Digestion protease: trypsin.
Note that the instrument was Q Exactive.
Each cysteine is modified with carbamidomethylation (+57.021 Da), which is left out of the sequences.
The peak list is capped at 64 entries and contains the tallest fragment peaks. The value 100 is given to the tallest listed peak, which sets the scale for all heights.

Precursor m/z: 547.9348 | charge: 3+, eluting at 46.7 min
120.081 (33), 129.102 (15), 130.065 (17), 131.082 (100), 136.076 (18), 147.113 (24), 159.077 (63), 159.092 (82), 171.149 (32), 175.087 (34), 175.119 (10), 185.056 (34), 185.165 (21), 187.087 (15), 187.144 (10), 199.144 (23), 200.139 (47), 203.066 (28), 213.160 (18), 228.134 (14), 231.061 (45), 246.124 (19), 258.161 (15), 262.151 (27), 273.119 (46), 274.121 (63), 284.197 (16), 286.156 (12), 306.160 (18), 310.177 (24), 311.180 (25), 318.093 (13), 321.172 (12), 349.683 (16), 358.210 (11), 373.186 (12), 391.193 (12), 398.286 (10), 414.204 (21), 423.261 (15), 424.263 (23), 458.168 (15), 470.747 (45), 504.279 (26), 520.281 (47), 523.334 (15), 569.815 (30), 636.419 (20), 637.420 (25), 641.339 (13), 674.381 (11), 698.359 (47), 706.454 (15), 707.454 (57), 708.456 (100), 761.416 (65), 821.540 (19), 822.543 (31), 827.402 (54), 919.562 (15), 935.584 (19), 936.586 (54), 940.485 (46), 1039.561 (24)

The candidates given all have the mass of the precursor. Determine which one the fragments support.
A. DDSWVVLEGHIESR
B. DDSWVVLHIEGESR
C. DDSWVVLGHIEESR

Best fit: A
Matched b and y ions stand at 17 for A, 12 for B and 12 for C.

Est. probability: 0.99
Identified fragments: {"175.119": "y1", "262.151": "y2", "391.193": "y3", "504.279": "y4", "641.339": "y5", "321.172": "y5(2+)", "698.359": "y6", "349.683": "y6(2+)", "827.402": "y7", "414.204": "y7(2+)", "940.485": "y8", "470.747": "y8(2+)", "1039.561": "y9", "520.281": "y9(2+)", "569.815": "y10(2+)", "231.061": "b2", "318.093": "b3", "373.186": "y3-H2O", "203.066": "a2", "159.092": "immonium W"}